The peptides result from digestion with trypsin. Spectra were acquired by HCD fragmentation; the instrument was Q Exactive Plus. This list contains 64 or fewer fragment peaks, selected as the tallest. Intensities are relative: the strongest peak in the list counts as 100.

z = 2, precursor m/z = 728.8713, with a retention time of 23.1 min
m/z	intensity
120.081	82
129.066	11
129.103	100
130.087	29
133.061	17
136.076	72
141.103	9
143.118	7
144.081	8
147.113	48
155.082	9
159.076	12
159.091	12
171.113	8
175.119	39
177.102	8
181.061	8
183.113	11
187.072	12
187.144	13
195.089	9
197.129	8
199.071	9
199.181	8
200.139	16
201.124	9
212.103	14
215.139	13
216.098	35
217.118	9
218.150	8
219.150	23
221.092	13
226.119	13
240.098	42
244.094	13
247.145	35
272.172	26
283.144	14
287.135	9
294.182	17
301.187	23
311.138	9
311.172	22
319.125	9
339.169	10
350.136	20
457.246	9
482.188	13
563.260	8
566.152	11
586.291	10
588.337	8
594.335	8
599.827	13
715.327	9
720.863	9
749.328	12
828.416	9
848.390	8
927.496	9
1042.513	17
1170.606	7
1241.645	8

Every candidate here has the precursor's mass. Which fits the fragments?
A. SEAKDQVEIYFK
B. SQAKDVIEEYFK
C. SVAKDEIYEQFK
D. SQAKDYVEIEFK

Candidate B: SQAKDVIEEYFK.

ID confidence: 99%
Marked peaks:
120.08	imm F
129.10	y1-H2O+
130.09	y1-NH3+
136.08	imm Y
147.11	y1+
199.07	b2-NH3+
216.10	b2+
287.14	b3+
294.18	y2+
457.25	y3+
586.29	y4+
715.33	y5+
828.42	y6+
1042.51	y8+
1170.61	y9+
1241.65	y10+